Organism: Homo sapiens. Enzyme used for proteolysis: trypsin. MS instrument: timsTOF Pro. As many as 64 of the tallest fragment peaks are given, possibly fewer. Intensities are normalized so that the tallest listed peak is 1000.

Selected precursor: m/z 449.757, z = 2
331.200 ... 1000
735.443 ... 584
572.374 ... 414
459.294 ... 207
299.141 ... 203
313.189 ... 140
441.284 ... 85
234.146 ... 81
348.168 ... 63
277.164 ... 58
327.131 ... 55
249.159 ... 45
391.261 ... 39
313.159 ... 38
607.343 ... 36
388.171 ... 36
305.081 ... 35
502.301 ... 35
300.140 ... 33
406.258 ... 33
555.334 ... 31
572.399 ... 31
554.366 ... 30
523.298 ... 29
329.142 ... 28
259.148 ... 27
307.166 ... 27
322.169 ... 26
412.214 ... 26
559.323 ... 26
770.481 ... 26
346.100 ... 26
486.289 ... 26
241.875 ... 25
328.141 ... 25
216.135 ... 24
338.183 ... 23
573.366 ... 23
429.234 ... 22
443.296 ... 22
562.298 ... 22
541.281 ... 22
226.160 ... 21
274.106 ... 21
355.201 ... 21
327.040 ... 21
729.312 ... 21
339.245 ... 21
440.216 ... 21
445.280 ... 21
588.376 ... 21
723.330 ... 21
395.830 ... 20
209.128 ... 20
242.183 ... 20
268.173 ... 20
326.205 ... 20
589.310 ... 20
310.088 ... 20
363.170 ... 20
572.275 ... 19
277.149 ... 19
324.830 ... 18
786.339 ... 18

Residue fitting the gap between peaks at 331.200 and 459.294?
With a residue mass of 128.095, lysine (K) matches the gap of 128.094.

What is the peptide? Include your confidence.
YYLKPSK - secure

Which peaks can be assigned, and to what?
216.14 [y2-H2O], 234.15 [y2], 299.14 [a2], 313.19 [y3-H2O], 327.13 [b2], 331.20 [y3], 440.22 [b3], 441.28 [y4-H2O], 459.29 [y4], 502.30 [int(YLKP)], 554.37 [y5-H2O], 572.37 [y5], 735.44 [y6]

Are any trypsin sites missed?
No, none.

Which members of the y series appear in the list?
y2, y3, y4, y5 and y6.

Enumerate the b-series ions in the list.
b2 and b3.